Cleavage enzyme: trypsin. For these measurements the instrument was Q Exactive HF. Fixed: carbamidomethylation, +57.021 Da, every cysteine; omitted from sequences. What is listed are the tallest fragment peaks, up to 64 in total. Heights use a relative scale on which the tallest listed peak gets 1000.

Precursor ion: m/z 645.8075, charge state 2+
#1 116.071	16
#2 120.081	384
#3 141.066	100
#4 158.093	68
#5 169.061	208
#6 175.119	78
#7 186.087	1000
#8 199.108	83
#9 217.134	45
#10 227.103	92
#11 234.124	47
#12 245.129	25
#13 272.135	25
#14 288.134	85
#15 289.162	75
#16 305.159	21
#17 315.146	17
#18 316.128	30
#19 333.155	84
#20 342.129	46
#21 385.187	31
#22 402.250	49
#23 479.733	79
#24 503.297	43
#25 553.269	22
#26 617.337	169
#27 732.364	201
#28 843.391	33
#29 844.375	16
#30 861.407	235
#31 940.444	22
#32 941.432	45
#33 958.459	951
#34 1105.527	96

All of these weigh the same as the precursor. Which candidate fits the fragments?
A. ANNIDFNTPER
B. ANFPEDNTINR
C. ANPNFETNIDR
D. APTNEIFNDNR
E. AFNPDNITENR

Answer: B

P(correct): 0.99
Explained peaks: 120.081 imm F, 158.093 a2, 169.061 b2-NH3, 175.119 y1, 186.087 b2, 199.108 int PE-CO, 217.134 int FP-CO, 227.103 int PE, 245.129 int FP, 272.135 y2-NH3, 289.162 y2, 305.159 a3, 315.146 b3-H2O, 316.128 b3-NH3, 333.155 b3, 342.129 int PED, 402.250 y3, 479.733 y8²⁺, 503.297 y4, 553.269 y9²⁺, 617.337 y5, 732.364 y6, 843.391 y7-H2O, 844.375 y7-NH3, 861.407 y7, 940.444 y8-H2O, 941.432 y8-NH3, 958.459 y8, 1105.527 y9